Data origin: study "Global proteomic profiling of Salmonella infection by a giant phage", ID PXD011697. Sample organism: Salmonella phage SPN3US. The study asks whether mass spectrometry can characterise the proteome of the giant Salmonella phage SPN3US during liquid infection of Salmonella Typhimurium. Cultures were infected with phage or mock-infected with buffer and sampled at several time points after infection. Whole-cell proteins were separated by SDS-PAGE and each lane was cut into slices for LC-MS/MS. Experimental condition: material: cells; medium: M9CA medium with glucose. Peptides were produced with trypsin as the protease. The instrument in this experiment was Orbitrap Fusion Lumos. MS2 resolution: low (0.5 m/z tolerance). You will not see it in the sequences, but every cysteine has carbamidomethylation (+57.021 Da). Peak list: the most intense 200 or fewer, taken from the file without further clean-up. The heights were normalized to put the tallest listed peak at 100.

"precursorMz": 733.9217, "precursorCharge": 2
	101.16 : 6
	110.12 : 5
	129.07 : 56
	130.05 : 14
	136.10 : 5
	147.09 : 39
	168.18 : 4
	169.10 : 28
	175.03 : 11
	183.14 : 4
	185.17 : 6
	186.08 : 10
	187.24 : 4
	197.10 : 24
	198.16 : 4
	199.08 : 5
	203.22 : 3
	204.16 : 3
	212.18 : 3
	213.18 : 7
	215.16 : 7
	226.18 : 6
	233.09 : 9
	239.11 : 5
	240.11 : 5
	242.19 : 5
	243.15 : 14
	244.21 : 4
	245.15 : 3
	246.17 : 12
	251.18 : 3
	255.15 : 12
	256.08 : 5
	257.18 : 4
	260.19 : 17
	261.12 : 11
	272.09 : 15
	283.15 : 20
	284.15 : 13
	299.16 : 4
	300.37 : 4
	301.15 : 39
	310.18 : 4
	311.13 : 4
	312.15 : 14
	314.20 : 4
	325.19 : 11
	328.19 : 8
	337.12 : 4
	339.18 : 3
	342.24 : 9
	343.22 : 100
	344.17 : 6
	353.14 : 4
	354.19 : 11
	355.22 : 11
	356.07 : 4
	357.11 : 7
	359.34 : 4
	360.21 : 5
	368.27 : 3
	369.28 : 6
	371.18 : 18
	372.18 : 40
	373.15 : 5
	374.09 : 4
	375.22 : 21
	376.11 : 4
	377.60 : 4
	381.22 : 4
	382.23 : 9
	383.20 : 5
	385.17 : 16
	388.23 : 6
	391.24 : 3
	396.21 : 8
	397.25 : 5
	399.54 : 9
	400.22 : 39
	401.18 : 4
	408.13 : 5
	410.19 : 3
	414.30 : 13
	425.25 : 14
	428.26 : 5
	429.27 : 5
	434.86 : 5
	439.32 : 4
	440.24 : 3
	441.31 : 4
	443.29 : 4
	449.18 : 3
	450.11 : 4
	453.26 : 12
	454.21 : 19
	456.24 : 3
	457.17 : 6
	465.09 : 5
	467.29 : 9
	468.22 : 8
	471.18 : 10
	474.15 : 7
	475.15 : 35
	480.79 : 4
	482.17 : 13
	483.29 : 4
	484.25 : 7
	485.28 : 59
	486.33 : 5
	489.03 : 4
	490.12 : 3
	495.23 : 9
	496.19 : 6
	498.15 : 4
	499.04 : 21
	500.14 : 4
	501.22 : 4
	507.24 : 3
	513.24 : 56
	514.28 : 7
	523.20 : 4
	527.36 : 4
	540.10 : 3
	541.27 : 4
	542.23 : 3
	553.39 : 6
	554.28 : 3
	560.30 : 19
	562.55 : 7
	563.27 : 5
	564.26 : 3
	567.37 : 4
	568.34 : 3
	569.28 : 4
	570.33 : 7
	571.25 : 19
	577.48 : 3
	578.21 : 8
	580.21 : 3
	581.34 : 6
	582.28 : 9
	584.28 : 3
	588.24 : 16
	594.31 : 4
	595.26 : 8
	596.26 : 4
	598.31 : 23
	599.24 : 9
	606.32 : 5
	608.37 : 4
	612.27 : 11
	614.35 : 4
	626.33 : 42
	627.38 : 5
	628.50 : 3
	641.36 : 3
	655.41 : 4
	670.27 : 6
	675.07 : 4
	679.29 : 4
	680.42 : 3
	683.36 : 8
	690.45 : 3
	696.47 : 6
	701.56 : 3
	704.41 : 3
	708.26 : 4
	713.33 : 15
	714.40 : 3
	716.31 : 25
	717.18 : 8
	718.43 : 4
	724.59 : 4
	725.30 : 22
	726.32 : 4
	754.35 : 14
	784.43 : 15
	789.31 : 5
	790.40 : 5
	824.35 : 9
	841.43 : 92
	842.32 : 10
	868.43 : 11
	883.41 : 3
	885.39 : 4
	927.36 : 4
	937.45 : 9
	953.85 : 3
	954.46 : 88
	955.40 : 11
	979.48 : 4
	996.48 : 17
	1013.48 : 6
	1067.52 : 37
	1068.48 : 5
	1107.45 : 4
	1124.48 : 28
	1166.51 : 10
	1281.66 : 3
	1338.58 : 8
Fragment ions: 147.09 = y1 | 246.17 = y2 | 343.22 = y3 | 471.18 = y4 | 713.33 = y6 | 784.43 = y7 | 841.43 = y8 | 954.46 = y9 | 1067.52 = y10 | 1166.51 = y11 | 1281.66 = y12 | 186.08 = b2 | 301.15 = b3 | 400.22 = b4 | 513.24 = b5 | 626.33 = b6 | 683.36 = b7 | 754.35 = b8 | 868.43 = b9 | 996.48 = b10 | 1124.48 = b11 | 129.07 = y1-18 | 325.19 = y3-18 | 453.26 = y4-18 | 454.21 = y4-17 | 581.34 = y5-18 | 582.28 = y5-17 | 824.35 = y8-17 | 937.45 = y9-17 | 168.18 = b2-18 | 169.10 = b2-17 | 283.15 = b3-18 | 382.23 = b4-18 | 495.23 = b5-18 | 608.37 = b6-18 | 979.48 = b10-17 | 101.16 = a1 | 372.18 = a4 | 485.28 = a5 | 598.31 = a6 | 401.18 = b4 iso1 | 514.28 = b5 iso1 | 627.38 = b6 iso1 | 714.40 = y6 iso1 | 842.32 = y8 iso1 | 955.40 = y9 iso1 | 1068.48 = y10 iso1
Match: KGDVIIGANQQPVK
Confidence: near certain
Modifications: none
Error: +2.4 ppm
Intensity explained: 51%
Backbone bonds with an ion: 12 of 13
Stretches of unproven order: K1-G2